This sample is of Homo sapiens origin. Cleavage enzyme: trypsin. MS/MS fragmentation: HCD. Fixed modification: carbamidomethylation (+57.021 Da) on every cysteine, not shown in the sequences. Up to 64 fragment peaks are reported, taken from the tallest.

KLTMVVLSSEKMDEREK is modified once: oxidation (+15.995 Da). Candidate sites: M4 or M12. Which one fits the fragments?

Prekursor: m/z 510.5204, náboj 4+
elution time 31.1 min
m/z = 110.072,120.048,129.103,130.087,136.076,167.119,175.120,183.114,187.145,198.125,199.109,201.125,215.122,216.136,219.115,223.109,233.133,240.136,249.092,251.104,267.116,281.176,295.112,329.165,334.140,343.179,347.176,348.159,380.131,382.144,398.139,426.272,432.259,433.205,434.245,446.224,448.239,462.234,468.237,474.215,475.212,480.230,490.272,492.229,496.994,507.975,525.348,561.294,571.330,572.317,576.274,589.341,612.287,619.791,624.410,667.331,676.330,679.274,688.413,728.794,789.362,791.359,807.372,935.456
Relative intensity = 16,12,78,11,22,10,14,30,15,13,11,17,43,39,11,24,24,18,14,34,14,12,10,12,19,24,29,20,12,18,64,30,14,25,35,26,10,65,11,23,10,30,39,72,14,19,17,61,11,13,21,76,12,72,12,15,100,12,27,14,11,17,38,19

Modification at M4 explains b4 at 490.272, b5 at 589.341 and y10(2+) at 619.791; modification at M12 does not. The site turns out to be M4: KLTM[Oxidation]VVLSSEKMDEREK.

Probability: 99%
Matched peaks: y1-18 (129.103) | y1-17 (130.087) | internal TM[Oxidation]V (348.159) | b4-64 (426.272) | y3 (432.259) | y7(2+) (468.237) | b4 (490.272) | b5-18 (571.330) | b5-17 (572.317) | y9(2+) (576.274) | b5 (589.341) | y10(2+) (619.791) | b6-64 (624.410) | y11-18(2+) (667.331) | y5 (676.330) | b6 (688.413) | y6-18 (789.362) | y6 (807.372)